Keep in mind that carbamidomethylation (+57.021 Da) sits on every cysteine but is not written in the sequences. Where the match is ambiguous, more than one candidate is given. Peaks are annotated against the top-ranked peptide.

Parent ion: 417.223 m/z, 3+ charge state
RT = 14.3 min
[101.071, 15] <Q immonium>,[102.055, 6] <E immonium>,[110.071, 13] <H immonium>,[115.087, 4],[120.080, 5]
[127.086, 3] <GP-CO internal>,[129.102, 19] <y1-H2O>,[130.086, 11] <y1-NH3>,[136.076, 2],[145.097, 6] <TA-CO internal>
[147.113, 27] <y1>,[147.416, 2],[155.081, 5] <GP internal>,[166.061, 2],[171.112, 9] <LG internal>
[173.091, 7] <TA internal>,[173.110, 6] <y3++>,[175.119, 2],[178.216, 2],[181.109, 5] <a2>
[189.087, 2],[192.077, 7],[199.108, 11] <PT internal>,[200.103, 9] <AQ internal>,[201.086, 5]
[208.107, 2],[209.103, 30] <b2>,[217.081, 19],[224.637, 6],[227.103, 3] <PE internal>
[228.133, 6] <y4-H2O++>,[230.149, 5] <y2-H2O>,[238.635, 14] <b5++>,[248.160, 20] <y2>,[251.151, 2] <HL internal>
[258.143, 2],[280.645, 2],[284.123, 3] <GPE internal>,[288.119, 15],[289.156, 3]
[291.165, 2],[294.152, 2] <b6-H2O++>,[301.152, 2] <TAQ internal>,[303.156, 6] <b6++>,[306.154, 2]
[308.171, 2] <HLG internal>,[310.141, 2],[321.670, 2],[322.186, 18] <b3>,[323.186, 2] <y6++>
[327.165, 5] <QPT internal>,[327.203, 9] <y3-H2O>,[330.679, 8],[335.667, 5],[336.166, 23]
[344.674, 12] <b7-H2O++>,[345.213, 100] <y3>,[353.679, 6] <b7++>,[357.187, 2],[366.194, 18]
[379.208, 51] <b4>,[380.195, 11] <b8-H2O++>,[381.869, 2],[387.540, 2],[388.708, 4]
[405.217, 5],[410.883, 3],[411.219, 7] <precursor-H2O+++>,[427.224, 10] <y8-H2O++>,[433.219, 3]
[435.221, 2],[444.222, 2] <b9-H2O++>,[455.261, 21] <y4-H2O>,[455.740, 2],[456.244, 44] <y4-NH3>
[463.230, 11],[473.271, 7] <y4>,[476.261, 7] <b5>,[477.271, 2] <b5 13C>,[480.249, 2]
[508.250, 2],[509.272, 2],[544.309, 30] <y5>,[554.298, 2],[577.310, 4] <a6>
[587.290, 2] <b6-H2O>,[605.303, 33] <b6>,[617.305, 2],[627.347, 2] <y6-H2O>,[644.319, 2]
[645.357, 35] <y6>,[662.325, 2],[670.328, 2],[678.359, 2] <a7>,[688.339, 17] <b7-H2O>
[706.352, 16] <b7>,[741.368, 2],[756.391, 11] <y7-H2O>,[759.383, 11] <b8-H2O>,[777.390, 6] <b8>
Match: AHLGPETAQPTK
Est. probability: 99%
Theoretical neutral mass: 1248.6463 Da
Share of listed intensity explained: 79%
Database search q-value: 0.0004
Stretches of unproven order: A1-H2

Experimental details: Sample details: run type: standard; material: synthetic tryptic peptide pool. Note that the data were acquired on Orbitrap Fusion ETD with HCD fragmentation. No biological sample was used; the peptides were synthesised.